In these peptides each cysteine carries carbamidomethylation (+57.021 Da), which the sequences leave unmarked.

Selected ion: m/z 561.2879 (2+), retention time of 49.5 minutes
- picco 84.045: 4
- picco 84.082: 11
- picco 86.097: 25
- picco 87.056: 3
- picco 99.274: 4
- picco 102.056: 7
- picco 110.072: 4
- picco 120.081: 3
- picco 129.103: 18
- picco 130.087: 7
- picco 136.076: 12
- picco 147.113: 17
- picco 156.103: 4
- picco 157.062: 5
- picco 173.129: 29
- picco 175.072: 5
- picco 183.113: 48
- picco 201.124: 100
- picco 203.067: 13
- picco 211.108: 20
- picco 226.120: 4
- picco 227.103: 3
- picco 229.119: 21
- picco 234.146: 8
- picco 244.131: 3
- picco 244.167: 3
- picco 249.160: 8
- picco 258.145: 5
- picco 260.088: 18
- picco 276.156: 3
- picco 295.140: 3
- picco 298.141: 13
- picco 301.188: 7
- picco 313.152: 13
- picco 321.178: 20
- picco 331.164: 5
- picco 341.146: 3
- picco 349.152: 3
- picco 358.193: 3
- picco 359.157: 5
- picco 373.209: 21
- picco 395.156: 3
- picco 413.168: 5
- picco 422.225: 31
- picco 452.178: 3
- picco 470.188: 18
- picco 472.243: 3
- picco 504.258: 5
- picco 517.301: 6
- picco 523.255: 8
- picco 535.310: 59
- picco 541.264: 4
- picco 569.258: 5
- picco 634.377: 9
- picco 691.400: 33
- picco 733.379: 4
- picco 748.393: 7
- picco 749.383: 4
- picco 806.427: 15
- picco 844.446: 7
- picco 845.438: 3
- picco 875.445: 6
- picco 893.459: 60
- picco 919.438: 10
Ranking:
1. EVSDGVLTSSK, probability 99%
Theoretical neutral mass: 1120.5612 Da
Precursor mass error: +0.1 ppm
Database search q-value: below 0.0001
From protein: Perilipin-2 (Plin2, P43883)
Location: 363-373
Organism: Mus musculus
Order taken from the database: E1-V2
Explained peaks:
- picco 84.045: 4 <immonium E-H2O>
- picco 84.082: 11 <immonium K-NH3>
- picco 86.097: 25 <immonium L/I>
- picco 87.056: 3 <?>
- picco 99.274: 4 <?>
- picco 102.056: 7 <a(1)>
- picco 110.072: 4 <?>
- picco 120.081: 3 <?>
- picco 129.103: 18 <y(1)-H2O>
- picco 130.087: 7 <y(1)-NH3>
- picco 136.076: 12 <?>
- picco 147.113: 17 <y(1)>
- picco 156.103: 4 <?>
- picco 157.062: 5 <SS-H2O internal>
- picco 173.129: 29 <?>
- picco 175.072: 5 <SS internal>
- picco 183.113: 48 <?>
- picco 201.124: 100 <a(2)>
- picco 203.067: 13 <SD internal>
- picco 211.108: 20 <b(2)-H2O>
- picco 226.120: 4 <?>
- picco 227.103: 3 <?>
- picco 229.119: 21 <b(2)>
- picco 234.146: 8 <y(2)>
- picco 244.131: 3 <?>
- picco 244.167: 3 <?>
- picco 249.160: 8 <?>
- picco 258.145: 5 <?>
- picco 260.088: 18 <SDG internal>
- picco 276.156: 3 <?>
- picco 295.140: 3 <?>
- picco 298.141: 13 <b(3)-H2O>
- picco 301.188: 7 <?>
- picco 313.152: 13 <?>
- picco 321.178: 20 <y(3)>
- picco 331.164: 5 <?>
- picco 341.146: 3 <?>
- picco 349.152: 3 <?>
- picco 358.193: 3 <?>
- picco 359.157: 5 <VSDG internal>
- picco 373.209: 21 <?>
- picco 395.156: 3 <?>
- picco 413.168: 5 <b(4)-H2O>
- picco 422.225: 31 <y(4)>
- picco 452.178: 3 <?>
- picco 470.188: 18 <b(5)-H2O>
- picco 472.243: 3 <?>
- picco 504.258: 5 <?>
- picco 517.301: 6 <y(5)-H2O>
- picco 523.255: 8 <?>
- picco 535.310: 59 <y(5)>
- picco 541.264: 4 <?>
- picco 569.258: 5 <b(6)-H2O>
- picco 634.377: 9 <y(6)>
- picco 691.400: 33 <y(7)>
- picco 733.379: 4 <?>
- picco 748.393: 7 <?>
- picco 749.383: 4 <?>
- picco 806.427: 15 <y(8)>
- picco 844.446: 7 <?>
- picco 845.438: 3 <?>
- picco 875.445: 6 <y(9)-H2O>
- picco 893.459: 60 <y(9)>
- picco 919.438: 10 <?>
Further peaks fit a co-eluting peptide: LYDKIDPEK (2+), giving 276.156 is y(2), 373.209 is y(3), 748.393 is b(6), 844.446 is y(7), 845.438 is b(7)

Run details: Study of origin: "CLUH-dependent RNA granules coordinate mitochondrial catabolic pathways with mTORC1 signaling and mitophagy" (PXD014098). Origin (species): Mus musculus. Recorded for this sample: material: primary hepatocytes; genotype: liver-specific Cluh knockout. Proteolysis was carried out with trypsin. Fragmentation by HCD; spectra measured on Q Exactive.